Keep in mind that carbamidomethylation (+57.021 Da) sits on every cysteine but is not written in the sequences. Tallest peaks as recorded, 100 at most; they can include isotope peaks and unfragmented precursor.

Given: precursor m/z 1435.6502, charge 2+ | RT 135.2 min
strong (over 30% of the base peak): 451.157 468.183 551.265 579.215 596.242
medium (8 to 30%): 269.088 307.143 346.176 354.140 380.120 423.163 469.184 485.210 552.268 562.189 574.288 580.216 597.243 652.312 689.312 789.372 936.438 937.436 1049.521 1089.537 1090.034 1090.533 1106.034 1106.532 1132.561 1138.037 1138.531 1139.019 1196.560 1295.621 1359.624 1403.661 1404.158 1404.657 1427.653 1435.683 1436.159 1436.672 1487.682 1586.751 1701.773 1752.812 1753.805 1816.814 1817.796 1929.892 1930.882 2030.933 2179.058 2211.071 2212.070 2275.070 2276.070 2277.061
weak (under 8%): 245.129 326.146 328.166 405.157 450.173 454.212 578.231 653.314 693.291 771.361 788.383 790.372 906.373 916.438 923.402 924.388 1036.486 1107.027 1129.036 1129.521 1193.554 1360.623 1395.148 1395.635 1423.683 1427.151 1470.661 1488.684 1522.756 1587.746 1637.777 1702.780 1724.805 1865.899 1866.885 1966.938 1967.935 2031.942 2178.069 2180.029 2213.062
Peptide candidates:
- [Gln->pyro-Glu]-QAGNNQPFTLDDVQYM[Oxidation]IFHTPFCK, probability 99%
Modifications: cyclisation to pyroglutamate on the N-terminus and oxidation on M16
Chemical formula: C129H184N32O39S2
Mass error: +0.6 ppm
Explained intensity: 75%
Cleavages seen: 19 of 23
Source protein: Hydroxymethylglutaryl-CoA synthase, mitochondrial (Hmgcs2, P22791)
Protein positions: 283-306
Taxon: Rattus norvegicus
Observed mass: 2869.286 Da
Stretches of unproven order: Q1-N4, C23-K24
Assigned peaks: 245.129 is int PF | 307.143 is y2 | 326.146 is a4 | 328.166 is int PFT-H2O | 346.176 is int PFT | 354.140 is b4 | 405.157 is int PFC | 450.173 is b5-H2O | 451.157 is b5-NH3 | 454.212 is y3 | 468.183 is b5 | 469.184 is b5 M+1 | 551.265 is y4 | 552.268 is y4 M+1 | 574.288 is int PFTLD | 578.231 is b6-H2O | 579.215 is b6-NH3 | 580.216 is b6-NH3 M+1 | 596.242 is b6 | 597.243 is b6 M+1 | 652.312 is y5 | 653.314 is y5 M+1 | 689.312 is int PFTLDD | 693.291 is b7 | 771.361 is y6-H2O | 789.372 is y6 | 790.372 is y6 M+1 | 923.402 is b9-H2O | 924.388 is b9-NH3 | 936.438 is y7 | 937.436 is y7 M+1 | 1036.486 is b10-H2O | 1049.521 is y8 | 1106.034 is y18-CH4SO^2 | 1106.532 is y18-CH4SO^2 M+1 | 1107.027 is y18-CH4SO^2 M+2 | 1129.036 is y18-H2O^2 | 1129.521 is y18-NH3^2 | 1132.561 is y9-CH4SO | 1138.037 is y18^2 | 1138.531 is y18^2 M+1 | 1193.554 is y19-NH3^2 | 1196.560 is y9 | 1295.621 is y10-CH4SO | 1359.624 is y10 | 1360.623 is y10 M+1 | 1423.683 is y11-CH4SO | 1470.661 is y11-NH3 | 1487.682 is y11 | 1488.684 is y11 M+1 | 1522.756 is y12-CH4SO | 1586.751 is y12 | 1587.746 is y12 M+1 | 1637.777 is y13-CH4SO | 1701.773 is y13 | 1702.780 is y13 M+1 | 1752.812 is y14-CH4SO | 1753.805 is y14-CH4SO M+1 | 1816.814 is y14 | 1865.899 is y15-CH4SO | 1929.892 is y15 | 1930.882 is y15 M+1 | 1966.938 is y16-CH4SO | 1967.935 is y16-CH4SO M+1 | 2030.933 is y16 | 2031.942 is y16 M+1 | 2211.071 is y18-CH4SO | 2212.070 is y18-CH4SO M+1 | 2213.062 is y18-CH4SO M+2 | 2275.070 is y18 | 2276.070 is y18 M+1 | 2277.061 is y18 M+2

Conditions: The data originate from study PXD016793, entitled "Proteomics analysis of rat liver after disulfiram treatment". The sample is from Rattus norvegicus. Experimental condition: strain: Sprague-Dawley; material: liver; treatment: none (standard diet alone); dose: 0 mg/kg body weight; medium: standard diet; time: 12 weeks. Enzyme used for proteolysis: trypsin. These are HCD spectra acquired on Q Exactive.